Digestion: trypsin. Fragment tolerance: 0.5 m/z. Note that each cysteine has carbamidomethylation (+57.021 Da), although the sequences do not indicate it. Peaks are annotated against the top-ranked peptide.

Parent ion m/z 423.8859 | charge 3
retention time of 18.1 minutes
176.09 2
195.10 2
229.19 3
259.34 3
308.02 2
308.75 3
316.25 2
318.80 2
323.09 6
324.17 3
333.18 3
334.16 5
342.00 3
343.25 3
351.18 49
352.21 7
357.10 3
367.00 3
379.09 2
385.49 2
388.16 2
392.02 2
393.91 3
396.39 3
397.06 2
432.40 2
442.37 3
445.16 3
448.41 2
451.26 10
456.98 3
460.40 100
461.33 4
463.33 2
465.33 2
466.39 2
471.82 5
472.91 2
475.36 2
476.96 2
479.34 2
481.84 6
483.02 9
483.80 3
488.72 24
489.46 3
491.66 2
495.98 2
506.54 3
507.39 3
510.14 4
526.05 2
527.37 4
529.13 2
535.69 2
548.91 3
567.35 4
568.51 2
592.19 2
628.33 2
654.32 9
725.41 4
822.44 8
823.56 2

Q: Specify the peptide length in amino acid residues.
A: It contains 12 residues.

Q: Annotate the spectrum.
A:
567.35 y5
654.32 y6 +S
725.41 y7 +A
822.44 y8 +P
460.40 y9(2+) +P
351.18 b3 +RGH
308.75 b6(2+) +PPA
451.26 y9-18(2+)
333.18 b3-18
334.16 b3-17
568.51 y5 iso1
823.56 y8 iso1

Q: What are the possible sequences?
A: RGHPPASGTSFR
Confidence in the match: firm, 99%
Alternatives: none close